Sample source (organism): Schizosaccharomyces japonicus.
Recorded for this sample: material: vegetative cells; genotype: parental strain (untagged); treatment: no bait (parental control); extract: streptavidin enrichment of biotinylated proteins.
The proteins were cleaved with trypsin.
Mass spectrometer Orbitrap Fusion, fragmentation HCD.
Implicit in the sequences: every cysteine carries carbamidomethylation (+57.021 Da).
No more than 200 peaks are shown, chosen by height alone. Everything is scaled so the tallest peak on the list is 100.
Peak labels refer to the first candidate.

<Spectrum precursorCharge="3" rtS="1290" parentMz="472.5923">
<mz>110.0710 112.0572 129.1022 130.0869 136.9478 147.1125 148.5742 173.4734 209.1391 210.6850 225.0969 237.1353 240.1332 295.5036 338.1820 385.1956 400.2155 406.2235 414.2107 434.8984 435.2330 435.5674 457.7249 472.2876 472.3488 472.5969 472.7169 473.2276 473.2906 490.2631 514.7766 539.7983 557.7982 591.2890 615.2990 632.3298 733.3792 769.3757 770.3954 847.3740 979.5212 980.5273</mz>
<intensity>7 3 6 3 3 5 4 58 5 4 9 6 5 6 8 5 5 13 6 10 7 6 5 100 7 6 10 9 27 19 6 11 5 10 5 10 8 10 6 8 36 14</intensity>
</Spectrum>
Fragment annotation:
y1 +K 147.1125
y5 632.3298
y6²⁺ +H 385.1956
y8 +PL 979.5212
y8²⁺ 490.2631
y9²⁺ +V 539.7983
y11³⁺ +SH 434.8984
b3 +LSH 338.1820
y1-H2O 129.1022
y1-NH3 130.0869
y5-NH3 615.2990
PLHQD internal 591.2890
Imm-H 110.0710
y11³⁺ M+1 435.2330
y11³⁺ M+2 435.5674
y8 M+1 980.5273
Proposed sequence: LSHVPLHQDIEK (fairly confident)
Mods: none; Molecular formula: C63H102N18O19; Calculated mass: 1414.7569 Da; Mass error: -1.3 ppm; Share of listed intensity explained: 33%; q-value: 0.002; Protein match: Bystin family U3 and U14 snoRNA associated protein (enp1, B6JWX2); Residues: 9-20; Observed mass: 1414.755 Da